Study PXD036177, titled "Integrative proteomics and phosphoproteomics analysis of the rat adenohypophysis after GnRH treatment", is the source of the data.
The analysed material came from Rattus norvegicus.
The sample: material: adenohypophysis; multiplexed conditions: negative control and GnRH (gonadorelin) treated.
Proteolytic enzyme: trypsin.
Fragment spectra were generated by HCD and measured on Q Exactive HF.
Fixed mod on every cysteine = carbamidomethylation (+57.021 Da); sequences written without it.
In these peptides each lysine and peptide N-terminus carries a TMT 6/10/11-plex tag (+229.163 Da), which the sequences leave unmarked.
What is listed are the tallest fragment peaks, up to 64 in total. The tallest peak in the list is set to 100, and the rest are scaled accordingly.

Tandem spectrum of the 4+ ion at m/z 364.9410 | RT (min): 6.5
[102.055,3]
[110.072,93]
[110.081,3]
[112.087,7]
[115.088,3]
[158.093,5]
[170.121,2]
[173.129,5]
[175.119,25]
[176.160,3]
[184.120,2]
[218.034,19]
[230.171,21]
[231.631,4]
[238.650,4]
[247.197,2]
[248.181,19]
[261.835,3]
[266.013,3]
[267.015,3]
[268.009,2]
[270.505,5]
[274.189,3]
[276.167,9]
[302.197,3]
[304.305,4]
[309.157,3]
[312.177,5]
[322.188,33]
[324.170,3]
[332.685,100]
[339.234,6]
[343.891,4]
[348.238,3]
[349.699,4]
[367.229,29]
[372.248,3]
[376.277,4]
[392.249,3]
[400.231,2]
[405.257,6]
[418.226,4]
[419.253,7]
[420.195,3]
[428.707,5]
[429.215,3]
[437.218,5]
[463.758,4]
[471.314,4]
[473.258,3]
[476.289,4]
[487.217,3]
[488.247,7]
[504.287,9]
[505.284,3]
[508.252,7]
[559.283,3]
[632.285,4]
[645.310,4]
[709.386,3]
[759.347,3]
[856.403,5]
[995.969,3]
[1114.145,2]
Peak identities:
110.072 Imm-H
112.087 Imm-R-17
158.093 y1-17
175.119 y1
184.120 b1^2+
230.171 whole tag
309.157 int. PPN
322.188 y2
339.234 a1
349.699 b4^2+
367.229 b1
428.707 y7^2+
437.218 y3
476.289 a2
504.287 b2
508.252 y4
559.283 b8-18^2+
645.310 y5
759.347 y6
856.403 y7
Peptide matches:
- HHPPNHADFR (very high, 99%)
Formula: C62[13C]4H94N21[15N]O16 | Monoisotopic mass: 1455.7323 Da | Precursor error: +1.8 ppm | Intensity explained: 48% | Source protein: FERM, ARHGEF and pleckstrin domain-containing protein 1 (Farp1, F1LYQ8) | Species: Rattus norvegicus | Precursor neutral mass: 1455.735 Da | Residues whose order the peaks leave open: none